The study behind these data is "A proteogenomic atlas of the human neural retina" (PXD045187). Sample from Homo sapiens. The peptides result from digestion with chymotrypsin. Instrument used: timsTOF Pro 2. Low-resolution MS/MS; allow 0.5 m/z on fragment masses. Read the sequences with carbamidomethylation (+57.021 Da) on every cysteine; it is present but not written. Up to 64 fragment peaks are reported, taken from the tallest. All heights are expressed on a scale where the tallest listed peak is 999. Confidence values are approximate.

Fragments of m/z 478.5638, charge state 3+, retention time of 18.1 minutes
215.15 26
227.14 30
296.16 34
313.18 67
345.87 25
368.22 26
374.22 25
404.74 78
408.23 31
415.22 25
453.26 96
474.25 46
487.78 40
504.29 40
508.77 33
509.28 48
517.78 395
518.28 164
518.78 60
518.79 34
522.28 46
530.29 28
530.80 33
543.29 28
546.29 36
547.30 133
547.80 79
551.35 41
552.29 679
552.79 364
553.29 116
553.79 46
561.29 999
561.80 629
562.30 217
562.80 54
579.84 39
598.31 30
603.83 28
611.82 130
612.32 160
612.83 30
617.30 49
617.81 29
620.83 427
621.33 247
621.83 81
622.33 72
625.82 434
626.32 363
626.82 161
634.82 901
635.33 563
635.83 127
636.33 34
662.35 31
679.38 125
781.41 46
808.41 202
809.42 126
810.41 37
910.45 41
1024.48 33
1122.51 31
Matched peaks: 313.18 [y2 +FF] | 626.32 [y5 +PES] | 679.38 [b5] | 808.41 [b6 +E] | 404.74 [b6++] | 453.26 [b7++ +P] | 517.78 [b8++ +E] | 561.29 [b9++ +S] | 634.82 [b10++ +F] | 552.29 [b9-H2O++] | 625.82 [b10-H2O++] | 809.42 [b6 isotope]
Best match: KRQHEEPESFF
Posterior probability: 99%
Modified residues: none
Molecular formula: C64H92N18O20
Stretches of unproven order: K1-E5